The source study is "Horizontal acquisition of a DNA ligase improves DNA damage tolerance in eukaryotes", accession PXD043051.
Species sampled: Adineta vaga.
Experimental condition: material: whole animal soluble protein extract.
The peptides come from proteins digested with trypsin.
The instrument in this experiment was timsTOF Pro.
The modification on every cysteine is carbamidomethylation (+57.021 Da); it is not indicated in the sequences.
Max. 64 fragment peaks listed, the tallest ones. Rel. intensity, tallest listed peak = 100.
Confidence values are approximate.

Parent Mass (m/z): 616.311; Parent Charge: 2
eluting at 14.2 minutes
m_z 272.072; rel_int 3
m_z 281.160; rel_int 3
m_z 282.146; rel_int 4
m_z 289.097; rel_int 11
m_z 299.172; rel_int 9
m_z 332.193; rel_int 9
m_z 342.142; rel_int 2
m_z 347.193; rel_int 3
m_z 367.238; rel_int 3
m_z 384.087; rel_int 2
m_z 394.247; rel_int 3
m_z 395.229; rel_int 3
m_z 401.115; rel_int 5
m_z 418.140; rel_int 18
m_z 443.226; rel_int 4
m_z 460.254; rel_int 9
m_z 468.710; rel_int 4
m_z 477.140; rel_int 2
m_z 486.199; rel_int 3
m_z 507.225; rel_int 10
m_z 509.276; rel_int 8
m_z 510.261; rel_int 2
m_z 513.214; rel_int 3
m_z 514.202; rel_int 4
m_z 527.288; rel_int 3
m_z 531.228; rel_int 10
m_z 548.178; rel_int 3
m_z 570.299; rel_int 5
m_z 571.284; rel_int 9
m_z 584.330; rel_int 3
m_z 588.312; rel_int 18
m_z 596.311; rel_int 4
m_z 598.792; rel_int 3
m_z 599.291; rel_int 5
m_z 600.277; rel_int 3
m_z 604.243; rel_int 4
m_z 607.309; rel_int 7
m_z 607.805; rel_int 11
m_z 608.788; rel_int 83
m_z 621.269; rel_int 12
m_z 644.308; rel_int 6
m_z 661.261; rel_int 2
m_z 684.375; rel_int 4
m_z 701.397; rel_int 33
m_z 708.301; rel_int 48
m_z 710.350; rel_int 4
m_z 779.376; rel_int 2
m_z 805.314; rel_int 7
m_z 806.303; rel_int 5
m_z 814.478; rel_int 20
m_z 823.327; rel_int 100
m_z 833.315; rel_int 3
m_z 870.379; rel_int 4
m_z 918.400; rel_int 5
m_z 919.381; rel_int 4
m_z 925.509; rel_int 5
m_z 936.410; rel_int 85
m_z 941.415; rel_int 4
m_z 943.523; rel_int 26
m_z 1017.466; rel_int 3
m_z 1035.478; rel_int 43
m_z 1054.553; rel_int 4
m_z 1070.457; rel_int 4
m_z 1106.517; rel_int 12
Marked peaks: {"b2-NH3": 272.072, "b2": 289.097, "y3": 332.193, "b3-NH3": 401.115, "b3": 418.140, "y4-NH3": 443.226, "y4": 460.254, "b4-H2O": 513.214, "b4-NH3": 514.202, "y9-H2O++": 527.288, "b4": 531.228, "y5-NH3": 571.284, "y5": 588.312, "prec-H2O++": 607.309, "b5": 644.308, "y6-NH3": 684.375, "y6": 701.397, "y7": 814.478, "y8-H2O": 925.509, "y8": 943.523, "y9-NH3": 1054.553}
Possible identities:
  CQEILQQGQK | 0.99
Mods: only the fixed ones; Formula: C50H86N16O18S; Bond coverage: 6 of 9; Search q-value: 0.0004; Neutral mass: 1230.607 Da; Order taken from the database: C1-Q2, G8-K10